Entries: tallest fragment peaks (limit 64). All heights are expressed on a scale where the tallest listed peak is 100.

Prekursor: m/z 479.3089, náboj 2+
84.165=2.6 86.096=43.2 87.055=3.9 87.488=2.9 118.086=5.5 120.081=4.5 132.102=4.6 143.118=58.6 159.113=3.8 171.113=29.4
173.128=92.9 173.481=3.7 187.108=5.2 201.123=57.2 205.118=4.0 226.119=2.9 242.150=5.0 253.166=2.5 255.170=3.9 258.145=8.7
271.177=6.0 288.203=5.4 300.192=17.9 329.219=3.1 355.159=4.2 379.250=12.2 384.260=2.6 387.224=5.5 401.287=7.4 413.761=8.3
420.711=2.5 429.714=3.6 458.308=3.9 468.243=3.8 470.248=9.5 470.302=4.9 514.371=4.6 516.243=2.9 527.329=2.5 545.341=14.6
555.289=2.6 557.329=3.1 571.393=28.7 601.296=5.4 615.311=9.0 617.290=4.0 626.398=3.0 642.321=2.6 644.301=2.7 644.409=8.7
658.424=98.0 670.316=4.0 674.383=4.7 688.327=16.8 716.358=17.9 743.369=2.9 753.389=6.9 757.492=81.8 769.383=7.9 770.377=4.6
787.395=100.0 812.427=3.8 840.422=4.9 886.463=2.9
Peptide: SLVSGLIRL, almost certain
Molecular formula: C43H80N12O12; Explained intensity: 66%; Cleavages seen: 7 of 8; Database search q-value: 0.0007
Marked peaks: [(86.096, "Imm-L/I"), (132.102, "y1"), (143.118, "GL-CO internal"), (159.113, "VS-CO internal"), (171.113, "GL internal"), (173.128, "a2"), (187.108, "VS internal"), (201.123, "b2"), (258.145, "SGL internal"), (271.177, "y2-NH3"), (288.203, "y2"), (300.192, "b3"), (379.250, "y7²⁺"), (384.260, "y3-NH3"), (387.224, "b4"), (401.287, "y3"), (413.761, "b8²⁺"), (470.302, "precursor-H2O²⁺"), (514.371, "y4"), (557.329, "b6"), (571.393, "y5"), (658.424, "y6"), (757.492, "y7")]

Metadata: Sample origin: Homo sapiens. Sample conditions: run type: fraction series; strain: SK-N-MC expressing HLA-A*02:01; material: cells; health: Ewing sarcoma; treatment: interferon gamma; dose: 100 IU/mL; time: 24 h; extract: HLA class I peptides (bb7.2 immunoprecipitation); fraction: 5. The workflow contained no protease digestion step. Which instrument and fragmentation? Orbitrap Fusion and HCD.